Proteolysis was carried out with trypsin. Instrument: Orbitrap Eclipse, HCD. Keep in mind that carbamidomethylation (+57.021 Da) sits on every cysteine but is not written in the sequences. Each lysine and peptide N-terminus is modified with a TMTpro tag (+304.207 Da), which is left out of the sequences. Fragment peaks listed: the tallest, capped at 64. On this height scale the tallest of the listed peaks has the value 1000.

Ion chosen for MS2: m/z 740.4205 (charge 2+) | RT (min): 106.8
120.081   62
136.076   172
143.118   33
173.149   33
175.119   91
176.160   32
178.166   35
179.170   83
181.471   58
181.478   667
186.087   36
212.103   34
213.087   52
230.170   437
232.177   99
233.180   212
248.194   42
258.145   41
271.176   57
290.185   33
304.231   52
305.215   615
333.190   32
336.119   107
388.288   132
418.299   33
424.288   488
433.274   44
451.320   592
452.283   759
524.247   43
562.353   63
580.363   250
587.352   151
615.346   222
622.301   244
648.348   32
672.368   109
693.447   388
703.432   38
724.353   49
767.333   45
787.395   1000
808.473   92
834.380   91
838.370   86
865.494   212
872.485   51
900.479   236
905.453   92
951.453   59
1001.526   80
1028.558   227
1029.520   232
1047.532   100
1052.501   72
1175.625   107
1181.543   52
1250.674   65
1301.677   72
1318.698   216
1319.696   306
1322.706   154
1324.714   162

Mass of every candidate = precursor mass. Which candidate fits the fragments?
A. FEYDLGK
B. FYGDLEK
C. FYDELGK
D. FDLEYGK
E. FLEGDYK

The peptide is FYGDLEK (B). Looking at matched b and y ions, we get 4 for A, 12 for B, 6 for C, 4 for D and 4 for E.

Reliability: 0.99
Assigned peaks: 451.32: y1, 580.36: y2, 693.45: y3, 808.47: y4, 865.49: y5, 1028.56: y6, 452.28: b1, 615.35: b2, 672.37: b3, 787.40: b4, 900.48: b5, 1029.52: b6, 562.35: y2-H2O, 424.29: a1, 587.35: a2, 872.49: a5, 1001.53: a6, 336.12: internal YGD, 120.08: F immonium, 136.08: Y immonium, 305.22: cleaved tag